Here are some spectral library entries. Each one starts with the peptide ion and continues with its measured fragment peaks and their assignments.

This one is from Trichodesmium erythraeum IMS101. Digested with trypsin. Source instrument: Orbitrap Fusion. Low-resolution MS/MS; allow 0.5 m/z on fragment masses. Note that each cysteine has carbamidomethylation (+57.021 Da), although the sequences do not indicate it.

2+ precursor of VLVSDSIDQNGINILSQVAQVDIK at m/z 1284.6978
147.09 25 y1
185.09 49 a2
200.07 19
201.10 34
213.17 78 b2
260.17 62 y2
281.17 23
290.07 21
312.22 20 b3
326.12 20
342.13 22
343.15 33
357.17 23 y3-H2O
371.13 28
375.23 63 y3
376.18 20 y3 isotope
385.22 30
389.16 29
399.12 35 b4
413.22 23
414.13 36
415.20 28
439.19 21
457.15 19 y4-NH3
468.23 24
474.25 50 y4
475.28 29
484.15 23
500.22 21
502.17 24
513.29 35
514.22 26 b5
518.12 22
527.29 25
581.29 21
583.25 29 b6-H2O
584.32 27
585.32 30 y5-NH3
597.24 26
602.31 50 y5
603.33 26 y5 isotope
613.30 21
615.29 19
656.28 19
673.37 100 y6
674.39 54 y6 isotope
675.30 20
721.27 19
726.39 29
728.35 28
737.21 22
755.33 20 y7-NH3
772.31 36 y7
773.39 30
817.36 20
826.41 25
987.46 50 y9
988.50 40 y9 isotope
1100.62 50 y10
1101.62 55
1102.66 21
1327.59 37 y12
1328.69 23 y12 isotope
1329.72 26
Confidence: very strong

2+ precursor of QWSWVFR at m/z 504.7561
130.13 18
132.08 7
145.08 5
158.13 4 y1-NH3
159.06 22 imm(W)
160.01 3
175.18 21 y1
187.06 7
190.11 3
211.08 3
225.12 3
228.06 5
242.17 3
245.12 3
246.12 11
247.13 3
252.04 4
253.07 3
269.12 33
270.07 37
271.13 7
272.18 3
274.09 17
275.07 3
280.09 7
287.15 8 a2
288.20 3
297.14 8 b2-H2O
298.11 7
305.19 14 y2-NH3
306.13 3
315.12 2 b2
322.18 24 y2
322.83 3
323.16 4
331.21 3
358.20 6
384.08 6 b3-H2O
404.21 6 y3-NH3
421.24 46 y3
422.24 13 y3 isotope
422.73 4
459.22 3
495.71 16 precursor-H2O++
496.17 11
542.29 3
543.20 4
552.22 3
553.17 4
570.24 4 b4-H2O
573.24 3
575.41 6
576.29 5
607.31 32 y4
608.34 14 y4 isotope
641.33 3
676.32 5 y5-H2O
694.36 100 y5
695.42 34 y5 isotope
696.28 3
844.39 3
845.39 4
880.39 9 y6
881.45 4 y6 isotope
Confidence: very strong

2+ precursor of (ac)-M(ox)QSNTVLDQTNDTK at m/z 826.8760
171.04 24
190.10 75 b1
318.20 41 b2
363.24 40 y3
405.08 43 b3
556.20 28
567.73 24 y10++
569.17 30
569.64 27
576.17 27
577.42 30
578.38 53 y5
579.29 25 y5 isotope
580.44 23
585.36 84
599.11 25
602.28 84 b5-H2O
611.02 23
614.60 24
616.25 25
620.44 24 b5
631.13 27
636.18 26
652.38 31
655.01 48
658.12 75
667.14 38
670.28 23
678.85 29
679.42 67
684.40 31
689.34 27 y6-NH3
704.06 61
704.48 50
706.30 36 y6
708.18 42
709.80 100
719.89 32
724.42 23
733.89 91
735.29 24
746.40 60
753.81 32
769.99 96
780.73 34
782.40 23
786.51 49
787.27 47
790.29 89
802.92 41
804.50 46
819.94 50
821.43 73 y7
822.40 42 y7 isotope
830.08 25
859.02 23
934.48 53 y8
975.35 36
988.66 27
1019.41 28
1034.60 66
1051.87 69
1094.37 23
1134.57 30 y10
Confidence: very strong

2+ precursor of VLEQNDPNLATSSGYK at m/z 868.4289
147.08 6 y1
185.12 23 a2
212.11 8
213.14 18 b2
230.12 3
240.07 13
243.11 7
258.12 5
297.13 3
310.17 4 y2
325.16 6 b3-NH3
337.16 5
340.14 4
341.21 5
342.25 7 b3
354.12 9
358.12 5
367.21 9 y3
371.16 4
396.24 4
424.16 3
452.16 6 b4-H2O
454.25 14 y4
469.22 11
470.15 6
487.20 4
519.27 5 y10++
541.27 20 y5
542.28 5 y5 isotope
552.16 4
567.28 5 b5-NH3
584.34 3 b5
642.32 31 y6
643.32 7 y6 isotope
653.24 3
663.25 3
688.76 6
689.39 3
699.34 5 b6
709.60 3
713.33 34 y7
714.36 9 y7 isotope
736.41 4
757.97 3
767.46 4
769.30 3
793.35 4
826.43 12 y8
827.50 5 y8 isotope
940.49 5 y9
941.46 4 y9 isotope
1019.55 4 y10-H2O
1020.49 7 y10-NH3
1037.51 100 y10
1038.52 38 y10 isotope
1039.47 6
1134.47 4 y11-H2O
1152.57 17 y11
1153.52 7 y11 isotope
1249.51 4 y12-NH3
1266.59 14 y12
1267.56 8 y12 isotope
1268.57 3
1377.56 7 y13-NH3
Confidence: very strong

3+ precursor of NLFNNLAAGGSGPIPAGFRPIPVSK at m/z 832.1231
147.12 11 y1
183.15 16
200.19 44 a2
201.11 20
228.17 22 b2
229.13 15
234.13 20 y2
237.10 10
262.11 14
299.15 12
300.15 14
327.19 10
341.18 9
342.19 12
375.21 13 b3
376.20 15
401.12 9
408.17 9
413.13 10
427.23 9
430.23 28 y4
431.17 12 y4 isotope
441.26 11
443.19 9
451.29 13
541.26 9
558.29 10
583.34 9
584.83 19 y11++
585.32 27
585.79 10
586.25 14
587.26 10
603.32 10 b5
612.26 10
639.34 12
640.35 9 y6
671.33 9
674.27 9
685.80 9
699.38 9
711.29 10
718.50 11 y14++
739.43 9
752.36 9
819.45 12 y17++
854.45 11 y18++
889.98 12
890.44 12 y19++
890.89 13
891.44 9
926.54 9 y8-NH3
1000.52 13 y9
1001.56 10 y9 isotope
1071.52 13 y10
1151.57 9
1168.64 100 y11
1169.64 80 y11 isotope
1170.64 48
1171.69 18
1198.65 9
1378.78 12 y13
1379.69 10 y13 isotope
1435.80 12 y14
Confidence: very strong